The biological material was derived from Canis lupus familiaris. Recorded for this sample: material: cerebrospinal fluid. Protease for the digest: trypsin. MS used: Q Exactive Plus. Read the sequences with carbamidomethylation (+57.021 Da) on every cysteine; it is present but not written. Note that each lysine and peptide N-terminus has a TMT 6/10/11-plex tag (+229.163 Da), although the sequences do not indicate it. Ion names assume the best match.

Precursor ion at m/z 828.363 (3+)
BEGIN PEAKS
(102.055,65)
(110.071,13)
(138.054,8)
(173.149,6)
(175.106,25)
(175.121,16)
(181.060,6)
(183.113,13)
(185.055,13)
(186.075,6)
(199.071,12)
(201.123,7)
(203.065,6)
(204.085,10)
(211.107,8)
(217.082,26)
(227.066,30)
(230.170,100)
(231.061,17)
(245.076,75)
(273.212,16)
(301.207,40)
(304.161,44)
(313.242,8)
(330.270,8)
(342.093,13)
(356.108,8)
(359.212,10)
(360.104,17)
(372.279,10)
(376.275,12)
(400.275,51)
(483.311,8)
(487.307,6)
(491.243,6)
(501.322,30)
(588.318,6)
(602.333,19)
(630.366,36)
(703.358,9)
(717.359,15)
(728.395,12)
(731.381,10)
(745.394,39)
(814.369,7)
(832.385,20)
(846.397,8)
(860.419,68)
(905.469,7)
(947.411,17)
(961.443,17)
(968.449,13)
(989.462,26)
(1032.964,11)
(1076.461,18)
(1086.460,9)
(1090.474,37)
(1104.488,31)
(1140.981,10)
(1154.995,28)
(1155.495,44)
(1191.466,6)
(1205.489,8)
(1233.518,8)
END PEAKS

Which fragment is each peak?
175.11 -> y2 | 905.47 -> y6 | 301.21 -> b1 | 400.28 -> b2 | 501.32 -> b3 | 630.37 -> b4 | 745.39 -> b5 | 860.42 -> b6 | 989.46 -> b7 | 1104.49 -> b8 | 1032.96 -> b14 2+ | 1090.47 -> b15 2+ | 1155.00 -> b16 2+ | 483.31 -> b3-H2O | 273.21 -> a1 | 372.28 -> a2 | 342.09 -> int(EDD-H2O) | 360.10 -> int(EDD) | 588.32 -> int(DDK) | 602.33 -> int(DKE) | 717.36 -> int(DDKE) | 731.38 -> int(KEDE) | 102.06 -> Imm-E | 230.17 -> cleaved tag | 1155.50 -> b16 2+ M+1

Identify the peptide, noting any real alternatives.
  AVTEDDEDEDDDKEDEVG | 99%

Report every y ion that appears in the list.
y2 and y6.

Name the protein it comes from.
Testican-1 (SPOCK1, A0A8C0SAY0), residues 413 to 430; number of other genes with the same peptide: 2.

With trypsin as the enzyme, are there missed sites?
The sequence shows 1: after K13.